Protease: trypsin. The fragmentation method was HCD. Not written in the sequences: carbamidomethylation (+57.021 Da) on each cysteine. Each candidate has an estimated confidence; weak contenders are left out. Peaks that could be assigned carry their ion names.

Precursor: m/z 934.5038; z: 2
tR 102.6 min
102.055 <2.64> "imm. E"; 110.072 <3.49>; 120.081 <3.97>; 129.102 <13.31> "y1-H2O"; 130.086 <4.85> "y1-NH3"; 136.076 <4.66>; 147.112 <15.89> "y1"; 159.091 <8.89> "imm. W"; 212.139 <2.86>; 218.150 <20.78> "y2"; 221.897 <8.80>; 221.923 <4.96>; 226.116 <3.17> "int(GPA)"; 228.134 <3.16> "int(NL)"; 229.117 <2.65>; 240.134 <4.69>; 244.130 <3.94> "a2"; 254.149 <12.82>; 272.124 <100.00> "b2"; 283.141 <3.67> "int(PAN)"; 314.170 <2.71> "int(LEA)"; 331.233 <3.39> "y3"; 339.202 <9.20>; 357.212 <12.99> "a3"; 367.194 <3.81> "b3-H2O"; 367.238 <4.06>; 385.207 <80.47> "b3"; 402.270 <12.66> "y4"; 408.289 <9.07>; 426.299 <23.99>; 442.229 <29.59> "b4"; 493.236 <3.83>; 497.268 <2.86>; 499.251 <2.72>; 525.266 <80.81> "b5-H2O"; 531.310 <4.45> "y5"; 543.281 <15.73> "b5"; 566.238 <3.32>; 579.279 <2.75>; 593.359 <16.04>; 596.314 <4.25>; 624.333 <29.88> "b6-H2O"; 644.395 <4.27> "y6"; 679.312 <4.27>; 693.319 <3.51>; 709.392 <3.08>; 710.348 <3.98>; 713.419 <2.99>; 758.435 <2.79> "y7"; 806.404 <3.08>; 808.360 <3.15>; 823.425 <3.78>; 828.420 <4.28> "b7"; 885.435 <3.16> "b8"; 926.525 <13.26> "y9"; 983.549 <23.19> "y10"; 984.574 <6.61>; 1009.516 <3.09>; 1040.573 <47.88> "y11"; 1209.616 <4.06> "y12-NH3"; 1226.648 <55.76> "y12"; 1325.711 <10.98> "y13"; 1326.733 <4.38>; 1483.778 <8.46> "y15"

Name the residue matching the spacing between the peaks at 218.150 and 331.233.
Observed difference: 113.083. Matching residue: leucine or isoleucine (L/I). Residue mass: 113.084.

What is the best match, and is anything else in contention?
[Carbamyl]-DLLGTVWGGPANLEAIAK 0.99